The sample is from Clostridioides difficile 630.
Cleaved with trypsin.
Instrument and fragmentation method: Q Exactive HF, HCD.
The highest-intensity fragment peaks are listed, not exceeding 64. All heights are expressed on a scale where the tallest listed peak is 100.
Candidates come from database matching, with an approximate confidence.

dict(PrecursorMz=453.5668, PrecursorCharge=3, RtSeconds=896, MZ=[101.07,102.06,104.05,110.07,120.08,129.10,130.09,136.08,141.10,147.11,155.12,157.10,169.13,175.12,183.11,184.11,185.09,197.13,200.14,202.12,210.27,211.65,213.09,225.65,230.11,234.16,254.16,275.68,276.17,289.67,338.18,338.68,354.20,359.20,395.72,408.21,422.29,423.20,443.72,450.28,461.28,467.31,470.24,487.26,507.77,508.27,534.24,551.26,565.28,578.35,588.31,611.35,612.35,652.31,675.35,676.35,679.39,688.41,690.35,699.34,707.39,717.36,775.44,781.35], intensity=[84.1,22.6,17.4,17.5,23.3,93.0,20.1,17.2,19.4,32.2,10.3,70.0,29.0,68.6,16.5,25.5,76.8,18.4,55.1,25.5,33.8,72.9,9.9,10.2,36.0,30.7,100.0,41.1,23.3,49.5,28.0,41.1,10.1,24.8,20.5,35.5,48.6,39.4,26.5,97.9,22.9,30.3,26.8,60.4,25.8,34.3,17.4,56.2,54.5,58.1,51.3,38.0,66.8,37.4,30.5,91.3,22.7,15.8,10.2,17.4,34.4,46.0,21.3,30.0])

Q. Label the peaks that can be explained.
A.
175.12  y1
276.17  y2
423.20  y3
551.26  y4
652.31  y5
781.35  y6
254.16  b2
450.28  b4
225.65  b4²⁺
578.35  b5
289.67  b5²⁺
707.39  b6
354.20  b6²⁺
359.20  y3-CH4SO
487.26  y4-CH4SO
534.24  y4-NH3
588.31  y5-CH4SO
717.36  y6-CH4SO
690.35  b6-NH3
422.29  a4
679.39  a6
101.07  immonium Q
102.06  immonium E
104.05  immonium M

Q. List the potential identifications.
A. PRPVQETQM[+15.9949]TR [confident]

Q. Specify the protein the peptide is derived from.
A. Stage 0 sporulation protein A homolog (spo0A, P52938), residues 139 to 149; the same sequence is also encoded elsewhere (other genes: 1).

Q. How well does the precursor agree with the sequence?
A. Error +1.0 ppm vs. calculated m/z 453.5664.

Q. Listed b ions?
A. b2, b4, b5 and b6.